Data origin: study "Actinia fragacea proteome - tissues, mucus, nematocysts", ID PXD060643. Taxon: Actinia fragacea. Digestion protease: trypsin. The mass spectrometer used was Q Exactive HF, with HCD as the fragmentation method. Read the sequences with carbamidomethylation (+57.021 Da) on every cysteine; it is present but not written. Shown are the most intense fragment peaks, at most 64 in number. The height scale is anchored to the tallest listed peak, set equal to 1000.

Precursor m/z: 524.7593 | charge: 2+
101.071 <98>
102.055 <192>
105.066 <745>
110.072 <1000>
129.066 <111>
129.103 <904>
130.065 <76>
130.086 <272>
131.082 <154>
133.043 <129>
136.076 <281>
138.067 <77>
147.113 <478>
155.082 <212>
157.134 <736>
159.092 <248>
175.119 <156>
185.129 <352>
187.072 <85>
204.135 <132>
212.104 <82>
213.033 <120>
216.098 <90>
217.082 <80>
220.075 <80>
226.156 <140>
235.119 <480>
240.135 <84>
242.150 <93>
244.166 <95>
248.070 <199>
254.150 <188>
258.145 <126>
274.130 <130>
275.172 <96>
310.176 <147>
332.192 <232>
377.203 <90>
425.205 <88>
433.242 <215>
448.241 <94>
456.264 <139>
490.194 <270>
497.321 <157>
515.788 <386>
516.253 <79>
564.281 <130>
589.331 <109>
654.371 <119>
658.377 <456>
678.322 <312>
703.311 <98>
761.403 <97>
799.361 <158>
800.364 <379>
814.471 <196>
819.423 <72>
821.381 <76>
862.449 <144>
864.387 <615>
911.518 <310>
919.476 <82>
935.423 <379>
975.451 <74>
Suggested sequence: LAGENMTGAGK
Est. probability: 0.99
PTMs: none | Calculated mass: 1047.5019 Da | Share of listed intensity explained: 38% | Backbone bonds with an ion: 10 of 10 | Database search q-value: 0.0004 | Source protein: Apoptosis-inducing factor 1, mitochondrial-like (LOC116299883, A0A6P8I7A9) | Position in protein: 480-490 | Neutral mass: 1047.504 Da
Ions assigned: 102.055 is immonium E; 129.103 is y1-H2O; 130.086 is y1-NH3; 147.113 is y1; 157.134 is a2; 185.129 is b2; 204.135 is y2; 242.150 is b3; 258.145 is y3-NH3; 274.130 is y6-NH3++; 275.172 is y3; 332.192 is y4; 433.242 is y5; 516.253 is p-NH3++; 564.281 is y6; 678.322 is y7; 864.387 is y9; 935.423 is y10